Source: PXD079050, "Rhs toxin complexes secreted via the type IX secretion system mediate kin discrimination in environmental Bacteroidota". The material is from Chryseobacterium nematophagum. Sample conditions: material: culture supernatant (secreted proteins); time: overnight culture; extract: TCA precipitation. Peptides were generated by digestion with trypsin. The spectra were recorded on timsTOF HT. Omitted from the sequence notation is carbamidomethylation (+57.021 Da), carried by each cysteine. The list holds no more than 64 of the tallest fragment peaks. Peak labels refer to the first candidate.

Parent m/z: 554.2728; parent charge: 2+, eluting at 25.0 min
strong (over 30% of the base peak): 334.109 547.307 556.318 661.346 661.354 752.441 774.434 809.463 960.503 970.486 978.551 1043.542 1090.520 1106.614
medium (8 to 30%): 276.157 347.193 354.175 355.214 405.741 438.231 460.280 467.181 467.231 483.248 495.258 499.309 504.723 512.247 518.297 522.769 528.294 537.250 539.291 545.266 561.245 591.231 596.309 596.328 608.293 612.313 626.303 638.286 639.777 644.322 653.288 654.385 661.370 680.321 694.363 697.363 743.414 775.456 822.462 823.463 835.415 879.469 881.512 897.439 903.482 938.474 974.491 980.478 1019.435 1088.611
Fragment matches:
m/z 774.434: y7
m/z 960.503: y9
m/z 661.354: y6
m/z 547.307: y5
m/z 334.109: b3
m/z 903.482: y8
m/z 347.193: y3
m/z 644.322: y6-17
m/z 460.280: y4
m/z 545.266: precursor-18^2
m/z 897.439: b9-64
m/z 276.157: y2
Best hit: M[Oxidation]GELNSLAEK, confident, 99%
PTMs: oxidation on M1 | Chemical formula: C45H78N12O18S | Calculated monoisotopic mass: 1106.5278 Da | Precursor error: +3.0 ppm | Taxon: Chryseobacterium nematophagum | Neutral mass: 1106.531 Da | Order not shown by the fragments: E9-K10